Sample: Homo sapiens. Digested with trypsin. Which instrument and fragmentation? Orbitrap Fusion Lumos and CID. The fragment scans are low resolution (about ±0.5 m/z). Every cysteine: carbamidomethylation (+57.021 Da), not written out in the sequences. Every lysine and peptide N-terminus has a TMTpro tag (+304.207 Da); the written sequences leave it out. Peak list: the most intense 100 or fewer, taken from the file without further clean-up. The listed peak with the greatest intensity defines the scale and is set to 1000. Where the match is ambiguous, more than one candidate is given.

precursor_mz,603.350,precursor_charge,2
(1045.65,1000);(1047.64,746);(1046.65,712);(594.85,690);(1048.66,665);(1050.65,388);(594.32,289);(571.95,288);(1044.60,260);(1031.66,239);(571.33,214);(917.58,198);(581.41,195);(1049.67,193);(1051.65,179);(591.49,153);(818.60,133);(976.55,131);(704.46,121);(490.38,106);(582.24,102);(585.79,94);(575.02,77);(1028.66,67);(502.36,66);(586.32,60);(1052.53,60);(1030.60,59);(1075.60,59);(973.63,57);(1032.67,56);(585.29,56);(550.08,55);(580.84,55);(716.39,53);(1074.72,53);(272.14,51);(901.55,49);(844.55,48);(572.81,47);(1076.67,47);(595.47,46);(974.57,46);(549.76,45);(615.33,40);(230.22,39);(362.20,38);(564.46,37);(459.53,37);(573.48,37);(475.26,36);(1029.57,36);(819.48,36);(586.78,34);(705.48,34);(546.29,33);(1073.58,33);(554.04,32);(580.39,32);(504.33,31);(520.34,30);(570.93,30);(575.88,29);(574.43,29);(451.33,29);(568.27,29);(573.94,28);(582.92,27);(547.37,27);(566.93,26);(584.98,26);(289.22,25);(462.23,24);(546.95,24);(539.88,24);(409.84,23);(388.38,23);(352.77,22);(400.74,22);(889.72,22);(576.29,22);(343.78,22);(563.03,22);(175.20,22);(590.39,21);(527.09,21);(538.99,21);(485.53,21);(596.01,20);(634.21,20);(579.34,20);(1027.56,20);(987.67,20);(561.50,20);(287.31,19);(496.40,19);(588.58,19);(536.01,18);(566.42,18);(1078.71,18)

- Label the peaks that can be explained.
  175.20 is y_1 +R; 289.22 is y_2 +N; 388.38 is y_3 +V; 502.36 is y_4 +N; 716.39 is y_6 +TL; 844.55 is y_7 +Q; 490.38 is b_2 +GQ; 591.49 is b_3 +T; 704.46 is b_4 +L; 818.60 is b_5 +N; 917.58 is b_6 +V; 1031.66 is b_7 +N; 573.48 is b_3-H2O; 594.32 is p-H2O++; 705.48 is b_4 iso1; 819.48 is b_5 iso1; 1032.67 is b_7 iso1

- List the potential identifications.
  GQTLNVNR [confident]